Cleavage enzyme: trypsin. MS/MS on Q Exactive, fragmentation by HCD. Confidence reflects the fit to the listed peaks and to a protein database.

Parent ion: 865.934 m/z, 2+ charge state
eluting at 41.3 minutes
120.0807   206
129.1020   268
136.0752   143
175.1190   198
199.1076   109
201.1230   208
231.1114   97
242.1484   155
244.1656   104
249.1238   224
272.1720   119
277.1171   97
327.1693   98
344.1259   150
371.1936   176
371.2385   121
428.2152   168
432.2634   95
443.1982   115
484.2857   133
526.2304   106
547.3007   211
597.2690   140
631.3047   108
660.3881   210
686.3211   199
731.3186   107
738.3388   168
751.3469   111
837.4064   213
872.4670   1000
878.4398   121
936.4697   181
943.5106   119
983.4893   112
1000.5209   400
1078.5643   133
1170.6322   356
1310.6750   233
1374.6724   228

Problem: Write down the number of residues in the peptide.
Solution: Residues: 15.

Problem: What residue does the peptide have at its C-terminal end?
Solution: R (arginine).

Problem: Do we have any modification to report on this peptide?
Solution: Yes. To report: oxidation on M5 and carbamidomethylation on C14.

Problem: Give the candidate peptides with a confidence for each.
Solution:
  DLQGM(+15.99)GIQPDILVC(+57.02)R 99%

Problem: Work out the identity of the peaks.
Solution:
mz,ion
175.1190,y(1)
547.3007,y(4)
660.3881,y(5)
872.4670,y(7)
1000.5209,y(8)
1170.6322,y(10)
1374.6724,y(12)
428.2152,y(7)-NH3++
983.4893,y(8)-NH3
201.1230,a(2)
242.1484,LQ internal